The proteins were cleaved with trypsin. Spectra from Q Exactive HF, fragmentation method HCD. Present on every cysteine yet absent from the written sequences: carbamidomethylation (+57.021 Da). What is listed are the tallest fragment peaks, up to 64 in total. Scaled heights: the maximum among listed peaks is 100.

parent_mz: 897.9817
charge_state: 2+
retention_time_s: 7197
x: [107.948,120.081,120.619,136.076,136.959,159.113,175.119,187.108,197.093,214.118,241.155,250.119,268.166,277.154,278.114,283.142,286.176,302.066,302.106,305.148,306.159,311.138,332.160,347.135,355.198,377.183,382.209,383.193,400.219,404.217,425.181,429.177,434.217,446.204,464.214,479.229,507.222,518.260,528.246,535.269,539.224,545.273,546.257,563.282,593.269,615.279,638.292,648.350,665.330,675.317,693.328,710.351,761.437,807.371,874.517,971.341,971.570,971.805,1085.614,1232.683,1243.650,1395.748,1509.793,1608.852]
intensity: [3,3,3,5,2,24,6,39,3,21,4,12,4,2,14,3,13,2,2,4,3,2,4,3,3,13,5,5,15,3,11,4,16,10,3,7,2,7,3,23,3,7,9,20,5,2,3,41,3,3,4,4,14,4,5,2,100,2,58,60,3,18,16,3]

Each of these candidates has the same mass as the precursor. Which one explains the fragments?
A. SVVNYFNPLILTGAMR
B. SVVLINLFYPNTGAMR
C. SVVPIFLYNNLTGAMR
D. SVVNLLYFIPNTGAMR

A; SVVNYFNPLILTGAMR.

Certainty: 99%
Marked peaks: 971.570 [y9]; 1232.683 [y11]; 1085.614 [y10]; 648.350 [y6]; 187.108 [b2]; 159.113 [a2]; 535.269 [y5]; 214.118 [internal VN]; 563.282 [b5]; 1395.748 [y12]; 1509.793 [y13]; 434.217 [y4]; 400.219 [b4]; 761.437 [y7]; 278.114 [internal NY]; 286.176 [b3]; 377.183 [internal VNY]; 250.119 [internal NY-CO]; 425.181 [internal NYF]; 546.257 [b5-NH3]; 545.273 [b5-H2O]; 175.119 [y1]; 383.193 [b4-NH3]; 136.076 [Imm-Y]; 874.517 [y8]; 382.209 [b4-H2O]; 268.166 [b3-H2O]; 710.351 [b6]; 807.371 [b7-NH3]; 693.328 [b6-NH3]; 539.224 [internal NYFN]; 1608.852 [y14]; 306.159 [y2]; 283.142 [internal YF-CO]; 120.081 [Imm-F]; 311.138 [internal YF]